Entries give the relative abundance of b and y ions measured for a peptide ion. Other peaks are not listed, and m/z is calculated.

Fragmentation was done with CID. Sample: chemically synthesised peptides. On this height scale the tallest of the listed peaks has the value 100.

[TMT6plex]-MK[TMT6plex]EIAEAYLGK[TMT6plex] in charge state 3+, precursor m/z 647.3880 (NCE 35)
359.738	2	b2(2+)
361.211	2	b1
376.276	11	y1
424.259	33	b3(2+)
433.297	74	y2
480.801	28	b4(2+)
516.320	32	b5(2+)
546.381	45	y3
547.326	12	y8(2+)
580.841	59	b6(2+)
611.848	3	y9(2+)
616.360	80	b7(2+)
697.891	100	b8(2+)
709.445	38	y4
718.469	3	b2
754.433	66	b9(2+)
780.482	24	y5
782.944	15	b10(2+)
790.477	8	y10(2+)
847.511	3	b3
909.524	11	y6
960.595	2	b4
980.561	12	y7
1031.632	2	b5
1093.646	4	y8
1160.675	2	b6
1222.688	1	y9
1231.712	4	b7
1394.775	1	b8

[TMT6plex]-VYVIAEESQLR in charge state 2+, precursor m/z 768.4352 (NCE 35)
288.203	3	y2
329.239	59	b1
381.193	1	y6(2+)
416.262	3	y3
416.712	1	y7(2+)
492.302	67	b2
503.294	57	y4
591.370	86	b3
632.336	45	y5
704.454	87	b4
761.379	9	y6
775.492	33	b5
832.416	63	y7
904.534	58	b6
945.500	75	y8
1033.577	46	b7
1044.568	44	y9
1120.609	10	b8
1207.632	100	y10
1248.667	10	b9
1361.751	11	b10

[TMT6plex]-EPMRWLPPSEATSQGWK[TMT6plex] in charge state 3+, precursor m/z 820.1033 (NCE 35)
359.213	25	b1
372.207	15	b4(2+)
376.276	52	y1
465.247	6	b5(2+)
521.789	15	b6(2+)
562.355	21	y2
570.315	17	b7(2+)
587.306	4	b3
611.817	4	y9(2+)
618.842	21	b8(2+)
619.377	62	y3
660.343	8	y10(2+)
662.358	8	b9(2+)
708.870	100	y11(2+)
726.879	38	b10(2+)
743.407	6	b4
747.435	29	y4
762.398	19	b11(2+)
765.412	10	y12(2+)
812.921	8	b12(2+)
834.467	17	y5
856.437	29	b13(2+)
858.451	6	y13(2+)
920.467	37	b14(2+)
929.486	10	b5
935.515	21	y6
936.502	15	y14(2+)
948.977	23	b15(2+)
1002.022	4	y15(2+)
1006.552	13	y7
1042.017	13	b16(2+)
1042.571	85	b6
1050.549	77	y16(2+)
1135.594	10	y8
1139.623	4	b7
1222.627	4	y9
1319.679	8	y10
1323.708	4	b9
1416.732	15	y11
1452.751	6	b10

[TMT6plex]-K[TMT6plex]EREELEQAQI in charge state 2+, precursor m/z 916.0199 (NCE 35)
459.256	1	y4
565.832	11	b5(2+)
587.428	6	b1
588.299	1	y5
622.374	7	b6(2+)
686.895	36	b7(2+)
716.471	8	b2
750.925	46	b8(2+)
786.443	42	b9(2+)
830.425	5	y7
850.473	100	b10(2+)
872.572	6	b3
1001.614	4	b4
1115.569	8	y9
1130.657	6	b5
1243.741	4	b6
1244.612	5	y10
1372.784	7	b7
1500.842	3	b8
1571.879	4	b9

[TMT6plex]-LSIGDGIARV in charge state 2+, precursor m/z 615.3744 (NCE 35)
315.682	3	y6(2+)
343.254	9	b1
344.193	2	y7(2+)
430.286	8	b2
515.330	100	y5
543.370	8	b3
556.835	32	b9(2+)
600.392	4	b4
687.378	6	y7
715.419	98	b5
772.440	8	b6
800.462	4	y8
885.524	9	b7
887.495	16	y9
956.561	5	b8

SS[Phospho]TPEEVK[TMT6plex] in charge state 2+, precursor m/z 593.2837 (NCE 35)
255.038	3	b2
356.085	11	b3
367.218	1	y4(2+)
376.276	100	y1
415.745	90	y5(2+)
453.138	2	b4
466.269	25	y6(2+)
475.344	51	y2
549.768	8	y7(2+)
582.181	19	b5
604.387	16	y3
711.223	13	b6
733.429	5	y4
810.292	9	b7
830.482	51	y5
931.530	3	y6

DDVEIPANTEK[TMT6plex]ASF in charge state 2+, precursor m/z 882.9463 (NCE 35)
330.130	4	b3
459.172	17	b4
513.277	1	y7(2+)
572.256	23	b5
597.322	22	y9(2+)
653.864	10	y10(2+)
669.309	1	b6
681.413	4	y4
718.385	6	y11(2+)
721.372	3	b11(2+)
740.346	2	b7
756.891	11	b12(2+)
767.919	7	y12(2+)
800.407	21	b13(2+)
825.433	4	y13(2+)
854.389	14	b8
911.504	3	y6
955.437	3	b9
1025.547	3	y7
1096.584	2	y8
1193.636	100	y9
1306.720	4	y10

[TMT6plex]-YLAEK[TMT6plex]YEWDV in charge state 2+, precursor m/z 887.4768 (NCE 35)
393.234	7	b1
506.318	7	b2
532.331	9	b5(2+)
577.355	5	b3
613.863	7	b6(2+)
678.384	40	b7(2+)
706.397	8	b4
771.424	26	b8(2+)
828.937	100	b9(2+)
1063.655	2	b5
1068.556	8	y6
1197.599	5	y7
1226.719	1	b6
1268.636	8	y8
1355.761	2	b7
1381.720	8	y9

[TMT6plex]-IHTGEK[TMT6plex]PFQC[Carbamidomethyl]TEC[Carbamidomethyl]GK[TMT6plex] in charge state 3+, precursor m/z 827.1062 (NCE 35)
343.254	21	b1
376.276	8	y1
433.297	12	y2
480.313	18	b2
562.845	48	b6(2+)
581.361	7	b3
593.328	36	y3
611.371	3	b7(2+)
638.382	2	b4
678.318	5	y9(2+)
684.906	10	b8(2+)
722.370	27	y4
748.935	34	b9(2+)
767.425	25	b5
856.947	40	y10(2+)
879.474	5	b11(2+)
921.468	8	y11(2+)
943.995	30	b12(2+)
949.979	53	y12(2+)
983.449	24	y6
1000.503	56	y13(2+)
1024.011	4	b13(2+)
1052.521	8	b14(2+)
1069.032	100	y14(2+)
1111.507	9	y7
1124.683	9	b6
1258.576	2	y8
1355.629	34	y9
1368.804	1	b8
1496.863	8	b9
1712.886	1	y10